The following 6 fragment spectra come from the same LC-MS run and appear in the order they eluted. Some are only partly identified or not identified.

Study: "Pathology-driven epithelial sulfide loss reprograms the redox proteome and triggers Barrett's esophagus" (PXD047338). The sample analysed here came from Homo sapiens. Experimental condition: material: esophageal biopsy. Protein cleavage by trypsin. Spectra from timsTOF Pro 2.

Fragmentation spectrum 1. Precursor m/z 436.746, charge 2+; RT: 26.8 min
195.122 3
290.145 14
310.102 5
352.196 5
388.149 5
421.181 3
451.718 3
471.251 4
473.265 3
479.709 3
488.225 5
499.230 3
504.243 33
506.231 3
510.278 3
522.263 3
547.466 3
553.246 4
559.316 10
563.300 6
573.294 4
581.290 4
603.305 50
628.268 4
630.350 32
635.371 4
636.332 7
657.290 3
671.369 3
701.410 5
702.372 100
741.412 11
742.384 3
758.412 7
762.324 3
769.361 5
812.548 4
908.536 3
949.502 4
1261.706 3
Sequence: AVVVVDDR (0.80)
What each peak is: 290.145 (y2) | 504.243 (y4) | 603.305 (y5) | 702.372 (y6) | 388.149 (y3-17)

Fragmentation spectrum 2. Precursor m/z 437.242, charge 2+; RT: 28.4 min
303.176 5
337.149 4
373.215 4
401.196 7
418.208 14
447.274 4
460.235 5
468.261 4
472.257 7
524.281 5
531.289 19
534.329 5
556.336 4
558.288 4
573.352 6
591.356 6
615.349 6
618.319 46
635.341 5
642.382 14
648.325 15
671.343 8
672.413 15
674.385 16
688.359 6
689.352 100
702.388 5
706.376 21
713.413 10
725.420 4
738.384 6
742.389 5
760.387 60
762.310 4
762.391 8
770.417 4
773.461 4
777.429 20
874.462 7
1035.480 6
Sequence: LAASLDGAR (0.98)
Calculated mass: 872.4716 Da
Cleavages seen: 6 of 8
What each peak is: 303.176 (y3) | 418.208 (y4) | 531.289 (y5) | 618.319 (y6) | 689.352 (y7) | 760.387 (y8) | 671.343 (y7-18) | 742.389 (y8-18)

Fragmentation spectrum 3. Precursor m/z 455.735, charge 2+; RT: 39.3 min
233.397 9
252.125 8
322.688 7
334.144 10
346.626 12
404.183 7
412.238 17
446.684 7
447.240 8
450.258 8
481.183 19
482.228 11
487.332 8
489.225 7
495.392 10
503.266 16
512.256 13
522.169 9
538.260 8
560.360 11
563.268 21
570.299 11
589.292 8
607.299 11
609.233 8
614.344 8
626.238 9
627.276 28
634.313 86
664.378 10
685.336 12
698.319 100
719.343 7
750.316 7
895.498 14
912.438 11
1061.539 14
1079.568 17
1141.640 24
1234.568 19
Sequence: LVADFM(ox)AK (0.70)
What each peak is: 512.256 (y4) | 627.276 (y5) | 698.319 (y6)

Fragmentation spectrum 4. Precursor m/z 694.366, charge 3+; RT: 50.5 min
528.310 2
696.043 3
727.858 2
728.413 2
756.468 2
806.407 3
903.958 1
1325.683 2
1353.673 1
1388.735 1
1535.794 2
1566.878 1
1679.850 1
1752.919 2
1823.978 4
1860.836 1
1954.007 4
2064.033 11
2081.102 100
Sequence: KEAGELKPEEEITVGPVQK (0.90)
Calculated mass: 2080.1052 Da
Cleavages seen: 8 of 18
What each peak is: 528.310 (y5) | 728.413 (y7) | 1325.683 (y12) | 1566.878 (y14) | 1752.919 (y16) | 1823.978 (y17) | 1353.673 (b12) | 727.858 (b13^2) | 903.958 (b17^2) | 1535.794 (b14-18) | 2081.102 (prec)

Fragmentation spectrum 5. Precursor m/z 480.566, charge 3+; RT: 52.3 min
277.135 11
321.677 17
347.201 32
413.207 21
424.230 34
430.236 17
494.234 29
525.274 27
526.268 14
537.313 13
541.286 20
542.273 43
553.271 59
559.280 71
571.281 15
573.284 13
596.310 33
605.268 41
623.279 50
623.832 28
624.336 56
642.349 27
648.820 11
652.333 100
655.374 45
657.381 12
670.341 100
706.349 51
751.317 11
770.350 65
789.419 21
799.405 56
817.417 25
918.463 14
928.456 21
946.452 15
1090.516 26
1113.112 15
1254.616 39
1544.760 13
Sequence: EGVREVFEM(ox)ATR (0.90)
Calculated mass: 1438.6875 Da
Cleavages seen: 5 of 11
What each peak is: 347.201 (y3) | 494.234 (y4) | 623.279 (y5) | 770.350 (y6) | 571.281 (b5) | 670.341 (b6) | 817.417 (b7) | 946.452 (b8) | 430.236 (y4-64) | 559.280 (y5-64) | 605.268 (y5-18) | 706.349 (y6-64) | 424.230 (b4-18) | 553.271 (b5-18) | 277.135 (b5-18^2) | 652.333 (b6-18) | 799.405 (b7-18) | 928.456 (b8-18) | 642.349 (a6) | 789.419 (a7) | 918.463 (a8)

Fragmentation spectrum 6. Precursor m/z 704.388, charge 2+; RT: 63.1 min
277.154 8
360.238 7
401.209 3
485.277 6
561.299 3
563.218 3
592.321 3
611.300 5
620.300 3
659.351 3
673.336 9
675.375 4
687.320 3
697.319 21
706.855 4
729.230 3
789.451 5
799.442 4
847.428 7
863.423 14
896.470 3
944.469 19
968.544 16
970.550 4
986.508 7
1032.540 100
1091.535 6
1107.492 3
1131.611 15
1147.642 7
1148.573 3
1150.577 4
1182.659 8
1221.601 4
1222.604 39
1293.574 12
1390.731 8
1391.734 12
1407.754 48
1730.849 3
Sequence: YIVPM(ox)LTVDGKR (0.90)
Calculated mass: 1406.7592 Da
Cleavages seen: 5 of 11
What each peak is: 360.238 (y3) | 675.375 (y6) | 1032.540 (y9) | 1131.611 (y10) | 277.154 (b2) | 620.300 (b5) | 968.544 (y9-64) | 1407.754 (prec)